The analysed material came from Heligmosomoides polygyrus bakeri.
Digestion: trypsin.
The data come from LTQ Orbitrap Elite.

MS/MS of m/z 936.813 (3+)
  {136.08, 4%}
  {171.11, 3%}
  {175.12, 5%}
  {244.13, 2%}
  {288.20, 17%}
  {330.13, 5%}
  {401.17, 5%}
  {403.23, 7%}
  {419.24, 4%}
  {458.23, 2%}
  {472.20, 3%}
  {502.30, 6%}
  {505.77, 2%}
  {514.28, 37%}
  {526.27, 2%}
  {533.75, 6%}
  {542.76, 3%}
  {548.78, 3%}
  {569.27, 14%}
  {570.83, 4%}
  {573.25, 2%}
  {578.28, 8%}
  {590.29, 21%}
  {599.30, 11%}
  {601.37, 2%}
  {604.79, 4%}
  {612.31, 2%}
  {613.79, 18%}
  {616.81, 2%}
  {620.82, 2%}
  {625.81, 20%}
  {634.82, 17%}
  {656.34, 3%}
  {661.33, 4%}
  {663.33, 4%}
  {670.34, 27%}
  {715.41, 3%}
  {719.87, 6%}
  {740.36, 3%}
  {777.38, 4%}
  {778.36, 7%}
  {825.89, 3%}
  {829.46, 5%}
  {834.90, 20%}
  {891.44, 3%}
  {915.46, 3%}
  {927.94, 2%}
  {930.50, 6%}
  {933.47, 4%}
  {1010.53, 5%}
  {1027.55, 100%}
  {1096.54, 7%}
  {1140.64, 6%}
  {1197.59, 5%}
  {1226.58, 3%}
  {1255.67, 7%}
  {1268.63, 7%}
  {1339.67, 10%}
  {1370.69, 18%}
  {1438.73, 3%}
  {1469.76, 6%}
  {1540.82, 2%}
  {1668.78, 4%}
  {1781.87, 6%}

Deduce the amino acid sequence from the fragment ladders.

Precursor: m/z 936.813; charge: 3+; neutral mass: 2807.417 Da.

From the C-terminus, the y series, with water plus one proton (19.018) as its origin:
y1 175.12: +156.10 = R
y2 288.20: +113.08 = L/I
y3 403.23: +115.03 = D
y4 502.30: +99.07 = V
y5 601.37: +99.07 = V
y6 715.41: +114.04 = N
y7 829.46: +114.05 = N
y8 930.50: +101.04 = T
y9 1027.55: +97.05 = P
y10 1140.64: +113.09 = L/I
y11 1255.67: +115.03 = D
y12 1370.69: +115.02 = D
y13 1469.76: +99.07 = V
Interval from the last y ion to the full peptide (MH+): 1338.66 = a gap that this step does not resolve

Starting from a proton (1.007), the b series reads from the N-terminus:
b(n) 419.24: +418.23 = a gap that this step does not resolve
b(n) 933.47: +514.23 = a gap that this step does not resolve
b(n) 1096.54: +163.07 = Y
b(n) 1197.59: +101.05 = T
b(n) 1268.63: +71.04 = A
b(n) 1339.67: +71.04 = A
b(n) 1438.73: +99.06 = V
b(n) 1668.78: +230.05 = tentatively D + D
b(n) 1781.87: +113.09 = L/I

What the steps support is [418.23][514.23]YTAAVDDLPTNNVVDLR; they leave the rest open. Read L as L or I.

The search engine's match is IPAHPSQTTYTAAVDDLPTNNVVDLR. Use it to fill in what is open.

- IPAH: calculated 418.233, observed 418.23
- PSQTT: calculated 514.239, observed 514.23
Whole peptide: calculated 2807.409 Da, measured 2807.417.

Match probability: 99%
Fragment assignments:
136.08 Y immonium
175.12 y1
288.20 y2
330.13 VDD internal
401.17 AVDD internal
403.23 y3
419.24 b4
502.30 y4
505.77 y9-NH3 2+
514.28 y9 2+
526.27 PTNNV internal
548.78 b10 2+
590.29 b11-H2O 2+
599.30 b11 2+
601.37 y5
625.81 b12-H2O 2+
634.82 b12 2+
661.33 b13-H2O 2+
670.34 b13 2+
715.41 y6
719.87 b14 2+
777.38 b15 2+
825.89 b16-H2O 2+
829.46 y7
834.90 b16 2+
891.44 b17 2+
915.46 b9-H2O
930.50 y8
933.47 b9
1010.53 y9-NH3
1027.55 y9
1096.54 b10
1140.64 y10
1197.59 b11
1255.67 y11
1268.63 b12
1339.67 b13
1370.69 y12
1438.73 b14
1469.76 y13
1668.78 b16
1781.87 b17